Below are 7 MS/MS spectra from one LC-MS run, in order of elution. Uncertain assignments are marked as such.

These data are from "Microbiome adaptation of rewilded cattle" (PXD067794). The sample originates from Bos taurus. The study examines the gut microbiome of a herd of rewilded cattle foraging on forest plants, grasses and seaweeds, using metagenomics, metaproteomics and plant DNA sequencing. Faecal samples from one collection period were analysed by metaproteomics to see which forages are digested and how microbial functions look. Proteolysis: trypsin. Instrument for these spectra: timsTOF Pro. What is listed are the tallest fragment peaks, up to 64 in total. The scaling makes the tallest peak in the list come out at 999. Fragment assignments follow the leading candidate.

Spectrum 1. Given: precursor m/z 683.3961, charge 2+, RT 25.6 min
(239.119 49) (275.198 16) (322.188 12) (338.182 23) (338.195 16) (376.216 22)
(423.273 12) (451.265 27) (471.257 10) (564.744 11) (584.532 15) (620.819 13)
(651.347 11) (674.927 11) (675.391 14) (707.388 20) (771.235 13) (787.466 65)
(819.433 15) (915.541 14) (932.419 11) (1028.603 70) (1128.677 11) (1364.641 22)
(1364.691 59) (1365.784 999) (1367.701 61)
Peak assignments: 787.466 = y6; 1028.603 = y8; 338.182 = b3; 451.265 = b4; 423.273 = a4; 1365.784 = prec
Peptide: IHSLQRELELK
How sure: about even

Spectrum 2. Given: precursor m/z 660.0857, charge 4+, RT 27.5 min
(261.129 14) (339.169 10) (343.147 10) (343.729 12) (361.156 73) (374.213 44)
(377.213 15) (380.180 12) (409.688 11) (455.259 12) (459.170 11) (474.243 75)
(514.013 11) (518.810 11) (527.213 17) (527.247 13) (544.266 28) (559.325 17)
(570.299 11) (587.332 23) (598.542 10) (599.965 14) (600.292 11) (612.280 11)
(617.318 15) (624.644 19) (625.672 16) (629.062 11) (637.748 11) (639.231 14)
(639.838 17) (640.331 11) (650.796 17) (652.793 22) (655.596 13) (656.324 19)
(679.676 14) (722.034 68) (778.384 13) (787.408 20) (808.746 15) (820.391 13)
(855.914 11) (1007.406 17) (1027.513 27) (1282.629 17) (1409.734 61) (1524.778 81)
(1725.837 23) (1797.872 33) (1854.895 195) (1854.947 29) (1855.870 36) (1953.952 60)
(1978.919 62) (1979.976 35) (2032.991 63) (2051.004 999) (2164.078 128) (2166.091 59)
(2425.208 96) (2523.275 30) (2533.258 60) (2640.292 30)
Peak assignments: 343.729 = y5^2; 1409.734 = y12; 1524.778 = y13; 820.391 = y14^2; 855.914 = y15^2; 1797.872 = y16; 599.965 = y16^3; 1854.895 = y17; 1953.952 = y18; 2051.004 = y19; 2164.078 = y20; 722.034 = y20^3; 808.746 = y22^3; 2523.275 = y23; 361.156 = b3; 474.243 = b4; 587.332 = b5; 2032.991 = y19-H2O; 343.147 = b3-H2O; 570.299 = b5-NH3; 655.596 = prec-H2O^4; 261.129 = int(M[Oxidation]L); 374.213 = int(M[Oxidation]LL); 527.247 = int(PVGSAD)
Peptide: NVM[Oxidation]LLPVGSADDGAHSQNEKLNRR
How sure: almost certain
Theoretical neutral mass: 2636.3089 Da

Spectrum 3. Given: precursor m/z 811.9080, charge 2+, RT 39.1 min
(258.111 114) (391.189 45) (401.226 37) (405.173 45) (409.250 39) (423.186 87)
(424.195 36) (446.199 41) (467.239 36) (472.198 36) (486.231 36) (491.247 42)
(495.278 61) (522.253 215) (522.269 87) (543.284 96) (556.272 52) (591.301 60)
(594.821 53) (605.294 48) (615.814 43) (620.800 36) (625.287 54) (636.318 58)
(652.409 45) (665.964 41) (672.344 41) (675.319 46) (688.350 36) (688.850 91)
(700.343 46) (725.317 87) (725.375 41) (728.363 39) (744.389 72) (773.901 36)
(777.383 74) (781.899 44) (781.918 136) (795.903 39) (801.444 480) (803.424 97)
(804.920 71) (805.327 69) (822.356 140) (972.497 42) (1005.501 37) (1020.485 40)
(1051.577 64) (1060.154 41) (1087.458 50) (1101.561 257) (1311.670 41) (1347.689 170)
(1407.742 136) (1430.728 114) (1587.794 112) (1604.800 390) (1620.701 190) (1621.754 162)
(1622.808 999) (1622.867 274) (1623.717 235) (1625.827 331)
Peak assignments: 391.189 = y3; 591.301 = y5; 801.444 = y7; 401.226 = y7^2; 1101.561 = y10; 1347.689 = y12; 423.186 = b4; 522.253 = b5; 822.356 = b8; 1430.728 = y13-H2O; 258.111 = b3-H2O; 405.173 = b4-H2O; 675.319 = b7-H2O; 805.327 = b8-NH3
Peptide: SSTFVGNEPLTVESR
How sure: highly likely
Theoretical neutral mass: 1621.7948 Da

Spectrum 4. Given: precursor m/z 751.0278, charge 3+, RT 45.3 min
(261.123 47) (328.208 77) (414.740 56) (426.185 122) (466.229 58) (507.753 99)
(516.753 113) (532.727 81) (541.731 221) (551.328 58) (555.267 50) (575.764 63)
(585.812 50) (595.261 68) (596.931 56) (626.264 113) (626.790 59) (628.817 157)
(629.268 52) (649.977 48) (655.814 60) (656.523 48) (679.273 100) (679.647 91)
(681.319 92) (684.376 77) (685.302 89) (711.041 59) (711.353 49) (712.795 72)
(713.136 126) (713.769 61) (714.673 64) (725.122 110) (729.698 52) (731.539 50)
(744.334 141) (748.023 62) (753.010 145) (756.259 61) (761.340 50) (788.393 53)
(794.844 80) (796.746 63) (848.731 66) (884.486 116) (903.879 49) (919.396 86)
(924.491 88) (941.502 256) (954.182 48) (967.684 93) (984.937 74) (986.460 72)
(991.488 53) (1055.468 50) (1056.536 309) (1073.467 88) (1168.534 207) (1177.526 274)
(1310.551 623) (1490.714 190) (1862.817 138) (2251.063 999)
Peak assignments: no ion series assigned
Peptide: none found

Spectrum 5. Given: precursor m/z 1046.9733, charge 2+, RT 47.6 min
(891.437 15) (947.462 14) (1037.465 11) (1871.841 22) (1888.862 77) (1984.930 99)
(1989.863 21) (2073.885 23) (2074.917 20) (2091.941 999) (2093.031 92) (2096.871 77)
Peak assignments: no ion series assigned
Peptide: no peptide assigned

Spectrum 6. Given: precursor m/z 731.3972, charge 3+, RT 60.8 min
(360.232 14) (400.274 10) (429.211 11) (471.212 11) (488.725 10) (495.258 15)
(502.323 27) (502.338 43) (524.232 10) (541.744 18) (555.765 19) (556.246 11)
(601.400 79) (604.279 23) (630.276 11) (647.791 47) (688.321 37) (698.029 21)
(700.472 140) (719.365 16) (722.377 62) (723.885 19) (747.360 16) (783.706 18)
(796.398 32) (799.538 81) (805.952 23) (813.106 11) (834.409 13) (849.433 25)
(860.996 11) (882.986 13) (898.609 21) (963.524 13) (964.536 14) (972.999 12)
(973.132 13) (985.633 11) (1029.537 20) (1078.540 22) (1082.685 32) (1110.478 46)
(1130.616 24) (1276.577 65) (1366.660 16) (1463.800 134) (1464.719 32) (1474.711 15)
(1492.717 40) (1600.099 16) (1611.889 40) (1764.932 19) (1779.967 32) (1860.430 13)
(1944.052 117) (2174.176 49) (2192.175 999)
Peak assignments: 502.338 = y5; 601.400 = y6; 700.472 = y7; 799.538 = y8; 400.274 = y8^2; 898.609 = y9; 985.633 = y10; 1082.685 = y11; 805.952 = y15^2; 1944.052 = y18; 719.365 = b6; 1110.478 = b9; 604.279 = b10^2; 647.791 = b11^2; 1492.717 = b13; 796.398 = b14^2; 963.524 = y18-H2O^2; 1276.577 = b11-H2O; 688.321 = b12-H2O^2; 1474.711 = b13-H2O; 1464.719 = a13; 2192.175 = prec
Peptide: TFYGLHEDFPSVVVVGLGKK
How sure: almost certain
Theoretical neutral mass: 2191.1677 Da

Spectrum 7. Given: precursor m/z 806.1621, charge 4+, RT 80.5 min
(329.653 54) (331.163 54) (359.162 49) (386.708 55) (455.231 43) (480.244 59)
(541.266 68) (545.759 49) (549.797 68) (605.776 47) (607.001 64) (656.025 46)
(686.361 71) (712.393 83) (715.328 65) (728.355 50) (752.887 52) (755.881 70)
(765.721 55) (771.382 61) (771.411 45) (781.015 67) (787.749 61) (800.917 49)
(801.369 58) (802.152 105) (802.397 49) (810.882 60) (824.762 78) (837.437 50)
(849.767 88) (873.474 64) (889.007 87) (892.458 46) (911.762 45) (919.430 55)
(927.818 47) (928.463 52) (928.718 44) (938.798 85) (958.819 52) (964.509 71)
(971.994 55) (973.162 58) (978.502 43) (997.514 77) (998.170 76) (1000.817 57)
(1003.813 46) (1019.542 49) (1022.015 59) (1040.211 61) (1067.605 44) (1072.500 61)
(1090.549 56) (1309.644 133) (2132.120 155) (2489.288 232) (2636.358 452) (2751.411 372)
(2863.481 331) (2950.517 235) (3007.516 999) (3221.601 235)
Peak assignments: 771.382 = y7; 541.266 = y9^2; 1309.644 = y11; 2132.120 = y18; 2489.288 = y21; 2636.358 = y22; 2863.481 = y24; 2950.517 = y25; 3007.516 = y26; 359.162 = b4; 771.411 = b14^2; 715.328 = b7-H2O; 1072.500 = b10-H2O; 331.163 = a4
Peptide: DVGSLNFEDLPLLKEELEVYFSPGHFAR
How sure: highly likely
Theoretical neutral mass: 3220.6081 Da